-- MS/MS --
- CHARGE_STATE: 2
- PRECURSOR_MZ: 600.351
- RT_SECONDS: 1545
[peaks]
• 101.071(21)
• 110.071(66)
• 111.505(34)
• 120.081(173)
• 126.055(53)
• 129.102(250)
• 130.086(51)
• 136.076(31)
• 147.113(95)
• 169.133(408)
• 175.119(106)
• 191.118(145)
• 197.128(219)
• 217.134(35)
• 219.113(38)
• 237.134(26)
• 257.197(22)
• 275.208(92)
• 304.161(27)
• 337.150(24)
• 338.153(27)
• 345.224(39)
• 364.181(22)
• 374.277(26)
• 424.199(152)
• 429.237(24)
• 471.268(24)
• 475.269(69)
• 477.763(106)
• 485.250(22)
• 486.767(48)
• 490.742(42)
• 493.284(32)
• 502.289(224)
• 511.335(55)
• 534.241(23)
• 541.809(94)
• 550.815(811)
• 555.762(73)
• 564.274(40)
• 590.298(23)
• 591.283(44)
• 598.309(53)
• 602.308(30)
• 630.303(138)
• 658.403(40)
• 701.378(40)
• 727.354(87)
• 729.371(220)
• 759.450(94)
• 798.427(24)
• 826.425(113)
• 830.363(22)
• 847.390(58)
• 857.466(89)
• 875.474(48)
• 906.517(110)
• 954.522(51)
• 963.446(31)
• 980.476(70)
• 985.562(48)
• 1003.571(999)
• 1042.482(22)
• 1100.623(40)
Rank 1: VPPFTFHVKK [99%]
PTMs: none
Molecular formula: C60H90N14O12
Backbone bonds with an ion: 9 of 9
Protein: Caveolae-associated protein 1 (CAVIN1, Q6NZI2)
Species: Homo sapiens
Neutral mass: 1198.687 Da
Peaks accounted for: {"y8": 1003.571, "y9++": 550.815, "a2": 169.133, "y1-H2O": 129.102, "y8++": 502.289, "internal PFTFHV": 729.371, "b2": 197.128, "immonium F": 120.081, "internal PFTFH": 630.303, "b7": 826.425, "y7": 906.517, "y1": 147.113, "y6": 759.450, "y9-H2O++": 541.809, "y2": 275.208, "internal PPFTFH": 727.354, "immonium H": 110.071, "y4": 511.335, "y1-NH3": 130.086, "y8-H2O": 985.562, "y9": 1100.623, "y5": 658.403, "y8-H2O++": 493.284, "y3": 374.277, "internal HV": 237.134, "a7": 798.427, "internal PPFTF": 590.298, "y2-H2O": 257.197, "internal TFHV": 485.250}

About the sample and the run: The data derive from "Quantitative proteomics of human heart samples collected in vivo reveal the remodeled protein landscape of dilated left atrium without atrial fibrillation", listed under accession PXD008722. The analysed material came from Homo sapiens. Recorded for this sample: material: right atrium biopsy; clinical group: mitral valve regurgitation; fraction: 7. Proteolytic enzyme: trypsin. For these measurements the instrument was Q Exactive and fragmentation was done by HCD.